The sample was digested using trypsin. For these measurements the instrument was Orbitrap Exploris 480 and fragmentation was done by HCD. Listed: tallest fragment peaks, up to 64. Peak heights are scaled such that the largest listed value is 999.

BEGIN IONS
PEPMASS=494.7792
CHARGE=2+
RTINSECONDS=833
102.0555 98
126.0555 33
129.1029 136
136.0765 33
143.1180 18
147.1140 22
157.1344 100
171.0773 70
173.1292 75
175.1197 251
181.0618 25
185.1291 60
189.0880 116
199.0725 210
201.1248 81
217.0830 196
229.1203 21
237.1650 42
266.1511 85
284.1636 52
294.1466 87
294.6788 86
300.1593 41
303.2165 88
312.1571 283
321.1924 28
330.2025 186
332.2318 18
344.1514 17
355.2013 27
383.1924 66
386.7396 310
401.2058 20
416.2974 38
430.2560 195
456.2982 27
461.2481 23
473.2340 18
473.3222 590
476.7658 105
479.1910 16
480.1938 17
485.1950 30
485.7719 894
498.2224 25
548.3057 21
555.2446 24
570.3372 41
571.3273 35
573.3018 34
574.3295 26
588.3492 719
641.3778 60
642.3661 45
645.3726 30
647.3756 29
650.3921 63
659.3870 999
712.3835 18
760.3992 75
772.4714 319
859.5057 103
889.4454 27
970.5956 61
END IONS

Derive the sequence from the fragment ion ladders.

The precursor is at m/z 494.7792, its charge is 2+, and its neutral mass is 987.544 Da.

y fragments, read from the C-terminus, starting with one water and one proton (19.018):
y1 175.1197: +156.1019 = R
y2 303.2165: +128.0968 = K
y3 416.2974: +113.0809 = L/I
y4 473.3222: +57.0248 = G
y5 588.3492: +115.0270 = D
y6 659.3870: +71.0378 = A
y7 772.4714: +113.0844 = L/I
y8 859.5057: +87.0343 = S
Interval from the last y ion to the full peptide (MH+): 129.05 = E

The b ions, taken from the N-terminus, build up from a proton (1.007):
b2 217.0830: +216.0757 = a gap that may be C + L/I, or D + T, or E + S (this step gives no order)
b4 401.2058: +184.1228 = a gap that may be A + L/I (this step gives no order)

Assigned peptide ESLADGIKR, theoretical mass 987.535 Da. Telling L from I takes more than these masses.

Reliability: 99%
Peak annotations: {"102.0555": "a1", "157.1344": "LA-CO internal", "173.1292": "SL-CO internal", "175.1197": "y1", "185.1291": "LA internal", "189.0880": "a2", "199.0725": "b2-H2O", "201.1248": "SL internal", "217.0830": "b2", "237.1650": "y4²⁺", "294.6788": "y5²⁺", "300.1593": "LAD internal", "303.2165": "y2", "312.1571": "b3-H2O", "321.1924": "y6-H2O²⁺", "383.1924": "b4-H2O", "386.7396": "y7²⁺", "401.2058": "b4", "416.2974": "y3", "430.2560": "y8²⁺", "456.2982": "y4-NH3", "473.3222": "y4", "485.7719": "prec-H2O²⁺", "498.2224": "b5-H2O", "555.2446": "b6-H2O", "570.3372": "y5-H2O", "571.3273": "y5-NH3", "588.3492": "y5", "641.3778": "y6-H2O", "642.3661": "y6-NH3", "659.3870": "y6", "772.4714": "y7", "859.5057": "y8"}
Likely also present: VEDALNATR, charge 2, m/z 494.76; its peaks: b2 229.1203, y4 461.2481, y6 645.3726, y7 760.3992, y8 889.4454